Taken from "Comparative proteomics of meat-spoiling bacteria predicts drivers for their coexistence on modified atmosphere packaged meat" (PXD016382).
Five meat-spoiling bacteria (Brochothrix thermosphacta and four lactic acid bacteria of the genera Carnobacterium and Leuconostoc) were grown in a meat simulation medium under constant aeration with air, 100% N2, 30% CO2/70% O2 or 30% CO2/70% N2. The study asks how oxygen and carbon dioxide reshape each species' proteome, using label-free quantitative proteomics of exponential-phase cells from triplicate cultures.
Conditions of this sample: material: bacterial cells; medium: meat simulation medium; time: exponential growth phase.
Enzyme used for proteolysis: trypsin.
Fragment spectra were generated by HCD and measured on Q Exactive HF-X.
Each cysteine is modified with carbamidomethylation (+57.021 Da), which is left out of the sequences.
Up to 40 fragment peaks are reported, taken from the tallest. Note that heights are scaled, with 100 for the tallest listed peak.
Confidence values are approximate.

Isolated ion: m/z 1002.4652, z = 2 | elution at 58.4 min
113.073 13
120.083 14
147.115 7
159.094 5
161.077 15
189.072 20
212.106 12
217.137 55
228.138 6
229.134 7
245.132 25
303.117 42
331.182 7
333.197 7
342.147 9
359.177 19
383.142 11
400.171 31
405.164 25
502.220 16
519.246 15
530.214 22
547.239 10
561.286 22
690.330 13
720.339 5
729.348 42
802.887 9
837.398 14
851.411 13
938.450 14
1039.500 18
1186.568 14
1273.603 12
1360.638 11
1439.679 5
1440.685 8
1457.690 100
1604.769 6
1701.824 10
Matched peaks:
- 147.115: y1+ +K
- 333.197: y2+ +W
- 561.286: y5+ +GGN
- 690.330: y6+ +E
- 837.398: y7+ +F
- 938.450: y8+ +T
- 1039.500: y9+ +T
- 1186.568: y10+ +F
- 1273.603: y11+ +S
- 1360.638: y12+ +S
- 1457.690: y13+ +P
- 729.348: y13++
- 1604.769: y14+ +F
- 802.887: y14++
- 1701.824: y15+ +P
- 851.411: y15++
- 189.072: b2+ +GM
- 303.117: b3+ +N
- 400.171: b4+ +P
- 547.239: b5+ +F
- 1439.679: y13-H2O+
- 720.339: y13-H2O++
- 383.142: b4-NH3+
- 530.214: b5-NH3+
- 161.077: a2+
- 519.246: a5+
- 212.106: internal NP
- 217.137: internal PF-CO
- 245.132: internal PF
- 359.177: internal NPF
- 120.083: immonium F
- 159.094: immonium W
- 1440.685: y13-H2O+ isotope
Candidate sequences:
1. GMNPFPSSFTTFEGGNWK 99%
Modifications: none | Elemental formula: C92H126N22O27S | Theoretical neutral mass: 2002.8883 Da | Precursor error: +13.7 ppm | Matched intensity: 88% | Cleavages seen: 14 of 17 | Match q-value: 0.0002 | Protein match: Methionyl-tRNA formyltransferase (fmt, A0A1D2JXB8) | Protein positions: 228-245 | Organism: Brochothrix thermosphacta | Residues the ladder does not order: G1-M2, G14-N16